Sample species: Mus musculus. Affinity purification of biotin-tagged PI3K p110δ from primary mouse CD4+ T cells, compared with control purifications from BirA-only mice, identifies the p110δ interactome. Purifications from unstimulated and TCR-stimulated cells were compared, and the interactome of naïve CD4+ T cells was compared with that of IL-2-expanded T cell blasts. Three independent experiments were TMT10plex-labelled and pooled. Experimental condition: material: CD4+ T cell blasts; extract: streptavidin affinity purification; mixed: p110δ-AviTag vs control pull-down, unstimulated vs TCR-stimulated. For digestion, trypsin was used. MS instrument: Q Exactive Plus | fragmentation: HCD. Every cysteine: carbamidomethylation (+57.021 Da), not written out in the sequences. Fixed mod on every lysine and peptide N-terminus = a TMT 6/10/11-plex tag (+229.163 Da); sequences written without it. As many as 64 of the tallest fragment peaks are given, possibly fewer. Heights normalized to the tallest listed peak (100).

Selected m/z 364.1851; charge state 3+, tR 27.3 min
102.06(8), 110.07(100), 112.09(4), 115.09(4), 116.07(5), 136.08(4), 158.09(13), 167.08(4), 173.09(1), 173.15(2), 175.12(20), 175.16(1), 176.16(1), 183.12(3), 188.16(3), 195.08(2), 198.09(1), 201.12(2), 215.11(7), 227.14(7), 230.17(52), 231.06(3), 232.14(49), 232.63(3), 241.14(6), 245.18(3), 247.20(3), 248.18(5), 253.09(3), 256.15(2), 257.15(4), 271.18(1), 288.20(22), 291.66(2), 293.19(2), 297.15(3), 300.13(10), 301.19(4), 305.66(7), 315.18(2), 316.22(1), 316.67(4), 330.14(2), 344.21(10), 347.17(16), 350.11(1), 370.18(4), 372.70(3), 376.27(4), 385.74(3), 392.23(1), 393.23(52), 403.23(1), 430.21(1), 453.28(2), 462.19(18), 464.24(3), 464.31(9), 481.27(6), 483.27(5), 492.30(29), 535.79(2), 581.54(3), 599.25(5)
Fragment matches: y1 (175.12), y2 (232.14), y3 (347.17), y4 (462.19), y5 (599.25), y5 2+ (300.13), b1 (393.23), b2 (492.30), b3 2+ (315.18), b4 2+ (372.70), b5 2+ (430.21), y1-NH3 (158.09), y2-NH3 (215.11), y3-NH3 (330.14), a2 (464.31), int. DD (231.06), int. HD (253.09), immonium H (110.07), immonium R-NH3 (112.09), immonium Y (136.08), tag ion (230.17)
Peptide: YVHDDGR, very high
Precursor error: -6.5 ppm; Backbone bonds with an ion: 6 of 6; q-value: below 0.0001; Protein match: Glia maturation factor gamma (Gmfg, Q9ERL7); Protein positions: 75-81; Observed mass: 1089.533 Da; Residues whose order the peaks leave open: none